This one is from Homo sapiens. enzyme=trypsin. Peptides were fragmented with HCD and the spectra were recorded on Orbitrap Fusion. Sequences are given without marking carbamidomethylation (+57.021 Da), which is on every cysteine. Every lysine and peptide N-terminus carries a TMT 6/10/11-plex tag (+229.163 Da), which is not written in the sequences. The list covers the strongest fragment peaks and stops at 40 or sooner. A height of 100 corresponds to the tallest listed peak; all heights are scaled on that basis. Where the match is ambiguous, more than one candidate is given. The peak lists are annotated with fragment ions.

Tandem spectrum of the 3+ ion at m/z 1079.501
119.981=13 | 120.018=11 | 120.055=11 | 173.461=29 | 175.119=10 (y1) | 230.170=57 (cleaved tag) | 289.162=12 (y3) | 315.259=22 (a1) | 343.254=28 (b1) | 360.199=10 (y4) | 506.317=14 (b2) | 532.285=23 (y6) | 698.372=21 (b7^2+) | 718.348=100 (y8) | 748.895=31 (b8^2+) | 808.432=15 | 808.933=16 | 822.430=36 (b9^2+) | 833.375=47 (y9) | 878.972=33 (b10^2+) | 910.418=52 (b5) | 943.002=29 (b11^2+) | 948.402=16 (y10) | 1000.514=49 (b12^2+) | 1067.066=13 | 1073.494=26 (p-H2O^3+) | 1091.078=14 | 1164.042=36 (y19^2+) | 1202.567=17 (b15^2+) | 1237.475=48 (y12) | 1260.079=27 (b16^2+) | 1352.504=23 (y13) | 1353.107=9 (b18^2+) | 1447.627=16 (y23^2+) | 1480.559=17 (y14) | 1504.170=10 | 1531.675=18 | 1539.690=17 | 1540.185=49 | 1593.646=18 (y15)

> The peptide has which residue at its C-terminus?
R, that is, arginine.

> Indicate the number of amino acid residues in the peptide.
Its length is 24 residues.

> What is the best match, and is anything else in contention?
IYCEDKQTFLQDCEDDGETAAGGR
Reliability: confident, 99%
Other possibilities: none close

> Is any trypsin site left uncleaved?
Yes, 1: after K6.